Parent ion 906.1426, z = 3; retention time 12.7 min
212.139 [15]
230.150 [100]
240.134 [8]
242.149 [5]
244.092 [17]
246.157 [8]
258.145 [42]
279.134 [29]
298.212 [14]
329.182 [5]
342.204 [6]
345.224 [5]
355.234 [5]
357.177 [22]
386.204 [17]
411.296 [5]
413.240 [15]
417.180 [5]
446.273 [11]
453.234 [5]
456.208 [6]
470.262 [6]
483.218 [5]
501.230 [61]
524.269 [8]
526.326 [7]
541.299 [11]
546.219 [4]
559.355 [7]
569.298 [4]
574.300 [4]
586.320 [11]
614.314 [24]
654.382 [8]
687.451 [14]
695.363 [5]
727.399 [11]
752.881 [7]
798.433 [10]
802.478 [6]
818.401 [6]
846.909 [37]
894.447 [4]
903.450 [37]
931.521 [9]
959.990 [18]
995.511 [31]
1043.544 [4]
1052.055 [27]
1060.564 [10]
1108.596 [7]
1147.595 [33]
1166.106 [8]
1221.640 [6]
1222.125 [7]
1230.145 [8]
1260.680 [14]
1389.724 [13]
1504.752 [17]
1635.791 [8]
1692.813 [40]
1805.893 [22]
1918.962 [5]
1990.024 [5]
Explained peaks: 230.150 a2+, 240.134 b2-H2O+, 242.149 internal-LQ, 244.092 internal-QD, 246.157 y2+, 258.145 b2+, 298.212 internal-IIA, 342.204 internal-DII, 345.224 y3+, 355.234 internal-AILG, 357.177 internal-LQD, 386.204 b3+, 411.296 internal-IIAI, 413.240 internal-DIIA, 417.180 internal-LGMD, 446.273 y4+, 470.262 internal-LQDI, 483.218 b4-H2O+, 501.230 b4+, 559.355 y5+, 574.300 y10++, 586.320 a5+, 614.314 b5+, 687.451 y6+, 695.363 y12++, 727.399 b6+, 752.881 y13++, 798.433 b7+, 802.478 y7+, 818.401 y14++, 846.909 y15++, 894.447 y16-H2O++, 903.450 y16++, 931.521 y8+, 959.990 y17++, 995.511 y18++, 1043.544 y9-NH3+, 1052.055 y19++, 1060.564 y9+, 1108.596 y20++, 1147.595 y10+, 1166.106 y21++, 1230.145 y22++, 1260.680 y11+, 1389.724 y12+, 1504.752 y13+, 1635.791 y14+, 1692.813 y15+, 1805.893 y16+, 1990.024 y18+
Match: [Carbamidomethyl]-SLQDIIAILGMDELSEEDKLTVAR (confidence 0.70)
Measured neutral mass: 2715.406 Da

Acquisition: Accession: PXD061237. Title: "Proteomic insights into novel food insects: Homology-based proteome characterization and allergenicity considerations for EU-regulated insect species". The sample: material: dried whole insect powder. Enzyme used for proteolysis: trypsin. The spectra were recorded on Q Exactive HF.